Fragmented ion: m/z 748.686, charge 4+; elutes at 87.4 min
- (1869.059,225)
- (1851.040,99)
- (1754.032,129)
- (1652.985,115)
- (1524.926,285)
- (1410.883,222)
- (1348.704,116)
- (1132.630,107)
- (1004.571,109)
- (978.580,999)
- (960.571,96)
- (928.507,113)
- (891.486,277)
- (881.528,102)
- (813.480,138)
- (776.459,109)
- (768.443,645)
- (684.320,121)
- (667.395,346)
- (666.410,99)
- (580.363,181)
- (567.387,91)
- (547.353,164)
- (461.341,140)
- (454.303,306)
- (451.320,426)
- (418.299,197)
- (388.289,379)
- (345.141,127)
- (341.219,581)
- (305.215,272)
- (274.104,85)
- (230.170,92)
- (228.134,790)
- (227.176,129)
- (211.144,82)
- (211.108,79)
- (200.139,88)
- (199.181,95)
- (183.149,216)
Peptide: LNIIIVSEGAIDTQNK[TMTpro]PITSEK[TMTpro]
Assignment confidence: very strong, 99%
Modified residues: a TMTpro tag on K16 and a TMTpro tag on K22
Theoretical neutral mass: 2990.7149 Da
Intensity explained: 79%
Bond coverage: 15 of 21
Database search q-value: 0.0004
Source protein: ATP-dependent 6-phosphofructokinase, platelet type (Pfkp, P47860)
Measured neutral mass: 2990.715 Da
Residues the ladder does not order: L1-N2, V6-I11
Annotation: 183.149: internal-PI-CO, 199.181: internal-II-CO, 200.139: a2+, 211.108: b2-NH3+, 211.144: internal-PI, 227.176: internal-II, 228.134: b2+, 274.104: internal-SEG, 305.215: whole tag, 341.219: b3+, 345.141: internal-DTQ, 451.320: y1+, 454.303: b4+, 547.353: internal-NK[TMTpro], 567.387: b5+, 580.363: y2+, 667.395: y3+, 768.443: y4+, 776.459: internal-TQNK[TMTpro], 881.528: y5+, 960.571: y6-H2O+, 978.580: y6+, 1410.883: y7+, 1524.926: y8+, 1652.985: y9+, 1754.032: y10+, 1851.040: y11-H2O+, 1869.059: y11+

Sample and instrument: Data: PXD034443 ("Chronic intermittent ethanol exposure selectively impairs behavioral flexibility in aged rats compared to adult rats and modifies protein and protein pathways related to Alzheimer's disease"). Sample origin: Rattus norvegicus. Sample details: material: hippocampus; time: young adult (8 weeks old at start); tmt mix: ethanol gavage and water gavage rats; fraction: 3. Proteins were digested with trypsin. The mass spectrometer used for acquisition was Q Exactive HF.